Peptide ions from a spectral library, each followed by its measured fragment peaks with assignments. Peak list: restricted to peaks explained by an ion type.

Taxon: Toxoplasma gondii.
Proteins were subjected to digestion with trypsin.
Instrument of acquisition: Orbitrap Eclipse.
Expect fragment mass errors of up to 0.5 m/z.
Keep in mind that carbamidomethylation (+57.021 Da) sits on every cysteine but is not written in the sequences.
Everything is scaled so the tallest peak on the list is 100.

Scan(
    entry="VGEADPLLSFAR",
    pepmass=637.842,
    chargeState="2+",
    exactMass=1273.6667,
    peak_mz=np.array([86.19, 120.06, 129.12, 157.12, 175.12, 258.19, 286.16, 393.33, 402.34, 472.26, 480.28, 593.34, 803.54, 804.58, 918.59, 919.55, 989.69, 990.57, 1175.72, 1176.72]),
    I=np.array([16, 14, 12, 13, 15, 11, 23, 9, 16, 10, 15, 15, 100, 51, 24, 10, 23, 7, 12, 7]),
    ion=["immonium L/I", "immonium F", "a2+", "b2+", "y1+", "a3+", "b3+", "y3+", "y7++", "b5+", "y4+", "y5+", "y7+", "y7+ M+1", "y8+", "y8+ M+1", "y9+", "y9+ M+1", "y11+", "y11+ M+1"]
)
Estimated probability: 99%

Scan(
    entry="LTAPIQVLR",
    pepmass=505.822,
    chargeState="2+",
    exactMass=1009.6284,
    peak_mz=np.array([175.19, 187.13, 197.11, 215.05, 268.15, 288.15, 363.36, 387.29, 468.36, 496.95, 515.38, 516.40, 611.43, 628.48, 629.37, 725.53, 726.52, 796.62, 797.67, 897.60, 898.59]),
    I=np.array([28, 26, 65, 39, 23, 13, 94, 12, 8, 14, 46, 12, 7, 31, 11, 100, 34, 58, 30, 29, 10]),
    ion=["y1+", "a2+", "b2-H2O+", "b2+", "b3-H2O+", "y2+", "y6++", "y3+", "a5+", "p-H2O++", "y4+", "y4+ M+1", "y5-NH3+", "y5+", "y5+ M+1", "y6+", "y6+ M+1", "y7+", "y7+ M+1", "y8+", "y8+ M+1"]
)
Estimated probability: 99%

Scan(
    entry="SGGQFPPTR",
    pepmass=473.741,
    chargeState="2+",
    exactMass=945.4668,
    peak_mz=np.array([117.11, 120.07, 145.07, 175.16, 202.08, 312.09, 330.20, 355.27, 356.20, 373.26, 452.25, 453.33, 459.23, 465.00, 470.33, 471.33, 477.40, 617.40, 618.42, 745.47]),
    I=np.array([8, 41, 19, 32, 11, 7, 21, 7, 9, 22, 8, 8, 9, 19, 100, 27, 7, 49, 22, 7]),
    ion=["a2+", "immonium F", "b2+", "y1+", "b3+", "b4-H2O+", "b4+", "y3-H2O+", "y3-NH3+", "y3+", "y4-H2O+", "y4-NH3+", "b5-H2O+", "p-H2O++", "y4+", "y4+ M+1", "b5+", "y5+", "y5+ M+1", "y6+"]
)
Estimated probability: 99%